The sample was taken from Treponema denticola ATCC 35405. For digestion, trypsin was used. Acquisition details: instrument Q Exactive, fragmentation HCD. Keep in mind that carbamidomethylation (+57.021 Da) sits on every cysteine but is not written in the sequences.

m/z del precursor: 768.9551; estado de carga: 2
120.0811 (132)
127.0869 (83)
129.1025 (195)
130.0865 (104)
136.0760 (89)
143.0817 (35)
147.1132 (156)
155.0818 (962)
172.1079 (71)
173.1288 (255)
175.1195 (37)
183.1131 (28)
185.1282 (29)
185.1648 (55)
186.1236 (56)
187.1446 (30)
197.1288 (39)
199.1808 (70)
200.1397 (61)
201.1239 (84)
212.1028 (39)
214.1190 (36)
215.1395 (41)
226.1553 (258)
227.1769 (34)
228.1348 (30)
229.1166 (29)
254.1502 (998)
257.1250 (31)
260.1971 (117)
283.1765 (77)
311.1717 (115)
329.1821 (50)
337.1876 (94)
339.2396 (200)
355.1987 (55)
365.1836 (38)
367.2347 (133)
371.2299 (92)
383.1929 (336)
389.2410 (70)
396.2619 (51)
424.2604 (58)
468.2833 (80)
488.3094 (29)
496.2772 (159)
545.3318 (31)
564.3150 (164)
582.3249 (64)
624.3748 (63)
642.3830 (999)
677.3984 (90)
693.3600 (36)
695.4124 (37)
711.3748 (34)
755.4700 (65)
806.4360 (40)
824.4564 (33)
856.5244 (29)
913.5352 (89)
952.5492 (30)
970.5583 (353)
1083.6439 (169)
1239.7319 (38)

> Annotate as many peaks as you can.
147.1132 [y(1) +K] | 260.1971 [y(2) +I] | 389.2410 [y(3) +E] | 488.3094 [y(4) +V] | 545.3318 [y(5) +G] | 642.3830 [y(6) +P] | 755.4700 [y(7) +I] | 856.5244 [y(8) +T] | 913.5352 [y(9) +G] | 970.5583 [y(10) +G] | 1083.6439 [y(11) +I] | 1239.7319 [y(13) +GV] | 201.1239 [b(2) +TV] | 355.1987 [b(4) +PG] | 624.3748 [b(7) +VIG] | 129.1025 [y(1)-H2O] | 130.0865 [y(1)-NH3] | 371.2299 [y(3)-H2O] | 952.5492 [y(10)-H2O] | 183.1131 [b(2)-H2O] | 337.1876 [b(4)-H2O] | 173.1288 [a(2)] | 228.1348 [int(IGG)] | 254.1502 [int(VPG)] | 329.1821 [int(IGGT)] | 367.2347 [int(PGVI)] | 383.1929 [int(PGVE)] | 496.2772 [int(PGVEI)]

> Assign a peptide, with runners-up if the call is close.
TVPGVIGGTIPGVEIK
Estimated confidence: 0.99

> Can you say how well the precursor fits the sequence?
The calculated m/z is 768.9534, so the error is +2.2 ppm.

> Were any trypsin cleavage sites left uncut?
None were missed.

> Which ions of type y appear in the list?
y1, y2, y3, y4, y5, y6, y7, y8, y9, y10, y11 and y13.